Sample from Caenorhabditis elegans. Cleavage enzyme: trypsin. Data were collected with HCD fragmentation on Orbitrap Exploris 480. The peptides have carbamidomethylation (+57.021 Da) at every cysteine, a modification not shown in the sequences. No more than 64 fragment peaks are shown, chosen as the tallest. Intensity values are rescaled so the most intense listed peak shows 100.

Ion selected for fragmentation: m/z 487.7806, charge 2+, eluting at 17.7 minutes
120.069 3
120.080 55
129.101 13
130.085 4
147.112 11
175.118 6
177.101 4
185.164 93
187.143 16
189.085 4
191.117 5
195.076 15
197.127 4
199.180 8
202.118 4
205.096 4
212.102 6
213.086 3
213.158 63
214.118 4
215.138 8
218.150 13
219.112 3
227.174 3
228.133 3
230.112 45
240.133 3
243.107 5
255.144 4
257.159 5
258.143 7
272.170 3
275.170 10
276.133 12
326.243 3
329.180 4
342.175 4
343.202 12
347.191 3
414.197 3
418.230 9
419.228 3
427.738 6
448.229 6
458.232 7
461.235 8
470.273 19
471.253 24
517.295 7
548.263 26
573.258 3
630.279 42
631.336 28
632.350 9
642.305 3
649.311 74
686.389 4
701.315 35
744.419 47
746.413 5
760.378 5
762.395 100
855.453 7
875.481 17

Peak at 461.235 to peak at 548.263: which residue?
The interval measures 87.028 and matches serine (S), residue mass 87.032.

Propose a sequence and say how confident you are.
VLITSGEQK (confidence 99%)

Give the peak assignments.
y1-18: 129.101
y1-17: 130.085
y1: 147.112
a2: 185.164
int IT-28: 187.143
int TS: 189.085
int IT-18: 197.127
int LI-28: 199.180
b2: 213.158
int IT: 215.138
int LI: 227.174
y2-18: 257.159
y2-17: 258.143
y2: 275.170
b3: 326.243
y4: 461.235
y5: 548.263
y6: 649.311
y7: 762.395
y8: 875.481